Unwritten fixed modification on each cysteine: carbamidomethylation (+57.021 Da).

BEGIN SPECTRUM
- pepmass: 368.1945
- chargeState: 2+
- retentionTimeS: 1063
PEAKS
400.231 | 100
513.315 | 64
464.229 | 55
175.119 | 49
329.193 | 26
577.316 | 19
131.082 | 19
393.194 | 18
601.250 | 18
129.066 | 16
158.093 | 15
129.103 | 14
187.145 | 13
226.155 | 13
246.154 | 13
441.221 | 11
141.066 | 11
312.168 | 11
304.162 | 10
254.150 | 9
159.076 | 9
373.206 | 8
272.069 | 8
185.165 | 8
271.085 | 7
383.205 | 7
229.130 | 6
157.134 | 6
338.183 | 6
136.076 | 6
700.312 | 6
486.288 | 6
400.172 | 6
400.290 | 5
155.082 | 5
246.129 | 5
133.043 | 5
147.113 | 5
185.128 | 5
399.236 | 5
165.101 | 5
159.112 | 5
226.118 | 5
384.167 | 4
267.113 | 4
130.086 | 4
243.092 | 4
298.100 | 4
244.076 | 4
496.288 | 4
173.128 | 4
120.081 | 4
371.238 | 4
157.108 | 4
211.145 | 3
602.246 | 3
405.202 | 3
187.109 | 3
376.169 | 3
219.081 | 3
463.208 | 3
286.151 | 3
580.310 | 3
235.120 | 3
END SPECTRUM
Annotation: a2 131.082 | b2-H2O 141.066 | y1-H2O 157.108 | y1-NH3 158.093 | b2 159.076 | y1 175.119 | y2-NH3 229.130 | y2 246.154 | b3-H2O 254.150 | y3-CH4SO 329.193 | y3-NH3 376.169 | y3 393.194 | y4-CH4SO 400.231 | y4 464.229 | y5-CH4SO 513.315 | y5 577.316
Candidate: GTIAM(+15.99)AR
Assignment confidence: possible
Alternatives: GTLAM(+15.99)AR (possible)
Measured neutral mass: 734.374 Da

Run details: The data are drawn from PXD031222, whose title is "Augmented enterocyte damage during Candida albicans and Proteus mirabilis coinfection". Organisms in this study: Candida albicans and Proteus mirabilis HI4320. The sample: strain: HI4320; medium: KBM cell culture medium; treatment: none (unconditioned medium); time: 5 h. Cleavage enzyme: trypsin. MS instrument: Q Exactive HF.